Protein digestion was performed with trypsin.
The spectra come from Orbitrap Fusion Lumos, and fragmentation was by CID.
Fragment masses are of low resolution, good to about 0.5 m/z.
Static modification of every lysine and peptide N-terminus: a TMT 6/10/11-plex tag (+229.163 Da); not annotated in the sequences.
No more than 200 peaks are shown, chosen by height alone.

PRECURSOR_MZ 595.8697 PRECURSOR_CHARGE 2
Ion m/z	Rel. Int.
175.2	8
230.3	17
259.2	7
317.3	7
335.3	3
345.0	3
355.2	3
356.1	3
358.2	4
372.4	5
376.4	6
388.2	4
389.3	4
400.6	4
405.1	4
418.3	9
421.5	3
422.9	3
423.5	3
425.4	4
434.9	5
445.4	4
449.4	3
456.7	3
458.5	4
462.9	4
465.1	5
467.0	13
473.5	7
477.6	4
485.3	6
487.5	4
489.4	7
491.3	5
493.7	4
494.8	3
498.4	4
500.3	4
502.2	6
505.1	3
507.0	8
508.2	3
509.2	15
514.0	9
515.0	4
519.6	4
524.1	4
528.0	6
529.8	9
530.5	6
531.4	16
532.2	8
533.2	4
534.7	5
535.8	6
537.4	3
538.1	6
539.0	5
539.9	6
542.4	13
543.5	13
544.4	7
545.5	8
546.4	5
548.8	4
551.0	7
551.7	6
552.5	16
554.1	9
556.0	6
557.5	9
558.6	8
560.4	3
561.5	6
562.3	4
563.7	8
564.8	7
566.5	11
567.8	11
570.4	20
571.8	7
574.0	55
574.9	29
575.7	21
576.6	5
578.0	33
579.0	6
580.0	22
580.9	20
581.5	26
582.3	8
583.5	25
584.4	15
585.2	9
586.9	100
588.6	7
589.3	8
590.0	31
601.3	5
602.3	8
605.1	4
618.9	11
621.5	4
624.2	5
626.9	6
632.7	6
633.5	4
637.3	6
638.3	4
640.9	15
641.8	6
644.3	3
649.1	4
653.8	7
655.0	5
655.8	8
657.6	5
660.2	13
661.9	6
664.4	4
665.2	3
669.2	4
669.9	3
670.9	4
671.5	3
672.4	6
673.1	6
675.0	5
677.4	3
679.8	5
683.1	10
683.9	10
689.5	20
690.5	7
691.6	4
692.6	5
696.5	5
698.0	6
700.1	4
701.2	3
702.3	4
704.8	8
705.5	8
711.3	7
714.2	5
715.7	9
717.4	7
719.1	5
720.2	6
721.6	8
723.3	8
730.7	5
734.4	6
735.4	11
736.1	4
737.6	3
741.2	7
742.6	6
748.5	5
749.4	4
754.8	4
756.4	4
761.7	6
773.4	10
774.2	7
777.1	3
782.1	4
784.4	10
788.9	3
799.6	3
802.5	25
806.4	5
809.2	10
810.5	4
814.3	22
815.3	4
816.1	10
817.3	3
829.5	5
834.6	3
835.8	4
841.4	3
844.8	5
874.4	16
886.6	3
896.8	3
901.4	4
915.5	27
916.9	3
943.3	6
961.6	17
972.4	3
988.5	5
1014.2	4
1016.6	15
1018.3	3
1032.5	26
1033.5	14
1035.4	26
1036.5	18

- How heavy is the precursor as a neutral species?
  The neutral mass is 1189.725 Da, from (m/z − 1.00728) × 2.

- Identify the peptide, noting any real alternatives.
  STIASLITR (99%)

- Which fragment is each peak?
  586.9: prec-H2O++
915.5: b7
802.5: b6
689.5: b5
531.4: b3
874.4: y8
1016.6: b8
660.2: y6
773.4: y7
784.4: b6-H2O
418.3: b2
589.3: y5
602.3: b4
175.2: y1
690.5: b5 13C
317.3: b1